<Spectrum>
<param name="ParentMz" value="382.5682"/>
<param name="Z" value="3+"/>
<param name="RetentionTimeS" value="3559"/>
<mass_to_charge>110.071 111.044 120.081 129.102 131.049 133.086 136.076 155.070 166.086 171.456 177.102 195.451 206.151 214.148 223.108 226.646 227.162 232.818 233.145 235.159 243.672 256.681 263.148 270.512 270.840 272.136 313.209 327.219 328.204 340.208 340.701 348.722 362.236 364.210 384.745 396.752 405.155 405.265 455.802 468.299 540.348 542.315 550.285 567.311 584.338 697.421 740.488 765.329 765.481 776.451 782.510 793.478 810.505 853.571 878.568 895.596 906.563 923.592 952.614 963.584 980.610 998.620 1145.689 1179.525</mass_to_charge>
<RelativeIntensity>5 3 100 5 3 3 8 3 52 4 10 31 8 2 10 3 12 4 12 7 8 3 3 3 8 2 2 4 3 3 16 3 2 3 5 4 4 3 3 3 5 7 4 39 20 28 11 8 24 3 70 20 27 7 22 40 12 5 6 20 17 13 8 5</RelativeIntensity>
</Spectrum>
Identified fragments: 120.081 -> F immonium; 166.086 -> y(1)+; 223.108 -> y(2)+; 226.646 -> b(3)-NH3++; 235.159 -> b(3)++; 272.136 -> internal RD; 313.209 -> b(2)+; 340.208 -> b(5)-H2O++; 340.701 -> b(5)-NH3++; 396.752 -> b(6)-H2O++; 567.311 -> b(4)-NH3+; 584.338 -> b(4)+; 697.421 -> b(5)+; 782.510 -> a(6)+; 793.478 -> b(6)-NH3+; 810.505 -> b(6)+; 895.596 -> a(7)+; 906.563 -> b(7)-NH3+; 923.592 -> b(7)+; 952.614 -> a(8)+; 963.584 -> b(8)-NH3+; 980.610 -> b(8)+; 1145.689 -> parent+
Interpretation: RRRDLLLGF
Posterior probability: 0.99
Competing matches: n/a
Elemental formula: C51H88N18O12
Theoretical neutral mass: 1144.6829 Da
Precursor mass error: -0.1 ppm
Bond coverage: 7 of 8
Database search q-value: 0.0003
Precursor neutral mass: 1144.683 Da

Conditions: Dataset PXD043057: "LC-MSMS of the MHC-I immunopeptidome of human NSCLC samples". Sample species: Homo sapiens. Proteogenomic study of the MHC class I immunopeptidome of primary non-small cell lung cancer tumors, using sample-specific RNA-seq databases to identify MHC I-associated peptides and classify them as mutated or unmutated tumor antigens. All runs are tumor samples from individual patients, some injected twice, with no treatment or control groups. The sample: material: lung tumor tissue; clinical group: non-small cell lung carcinoma; extract: MHC class I immunoprecipitation (W6/32), eluted peptides. Keep in mind that nobody digested this sample with a protease before measuring it. Instrument for these spectra: orbitrap.